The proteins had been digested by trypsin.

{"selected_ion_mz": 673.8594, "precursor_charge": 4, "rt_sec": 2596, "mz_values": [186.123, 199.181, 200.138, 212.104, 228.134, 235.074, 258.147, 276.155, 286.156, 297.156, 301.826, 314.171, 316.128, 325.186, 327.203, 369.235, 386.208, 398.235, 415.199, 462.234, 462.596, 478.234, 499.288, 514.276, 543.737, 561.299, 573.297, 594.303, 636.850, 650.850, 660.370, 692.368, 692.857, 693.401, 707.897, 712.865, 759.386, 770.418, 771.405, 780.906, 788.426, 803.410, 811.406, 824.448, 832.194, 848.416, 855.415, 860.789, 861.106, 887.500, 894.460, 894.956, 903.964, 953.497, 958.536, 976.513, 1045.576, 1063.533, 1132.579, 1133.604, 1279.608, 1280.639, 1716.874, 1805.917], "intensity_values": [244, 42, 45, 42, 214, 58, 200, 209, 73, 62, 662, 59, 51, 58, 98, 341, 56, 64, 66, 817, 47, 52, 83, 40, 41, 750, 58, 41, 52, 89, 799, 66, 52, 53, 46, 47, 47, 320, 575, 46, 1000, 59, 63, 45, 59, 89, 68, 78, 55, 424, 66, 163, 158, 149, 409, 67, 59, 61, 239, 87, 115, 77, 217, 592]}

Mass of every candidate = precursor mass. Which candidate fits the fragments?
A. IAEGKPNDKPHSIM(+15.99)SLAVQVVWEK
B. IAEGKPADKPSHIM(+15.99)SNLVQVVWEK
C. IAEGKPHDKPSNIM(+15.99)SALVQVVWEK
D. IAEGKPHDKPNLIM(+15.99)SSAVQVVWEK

Candidate D: IAEGKPHDKPNLIM(+15.99)SSAVQVVWEK. The matched b and y ions number 13 for A, 9 for B, 13 for C and 18 for D.

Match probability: 99%
Peak labels: 186.12 -> internal GK, 200.14 -> internal NL-CO, 212.10 -> internal PN, 228.13 -> internal NL, 235.07 -> internal M(+15.99)S, 258.15 -> y2-H2O, 276.16 -> y2, 286.16 -> internal VW, 314.17 -> b3, 316.13 -> internal WE, 325.19 -> internal PNL, 327.20 -> internal VQV, 386.21 -> y6-NH3++, 398.24 -> internal AVQV, 415.20 -> internal VWE, 462.23 -> y3, 499.29 -> b5, 514.28 -> y9-H2O++, 561.30 -> y4, 594.30 -> b11++, 650.85 -> b12++, 660.37 -> y5, 770.42 -> y6-H2O, 771.41 -> y6-NH3, 780.91 -> b14++, 788.43 -> y6, 848.42 -> b8, 887.50 -> y7, 894.46 -> b17-H2O++, 894.96 -> b17-NH3++, 958.54 -> y8, 976.51 -> b9, 1045.58 -> y9, 1132.58 -> y10, 1716.87 -> y15, 1805.92 -> b17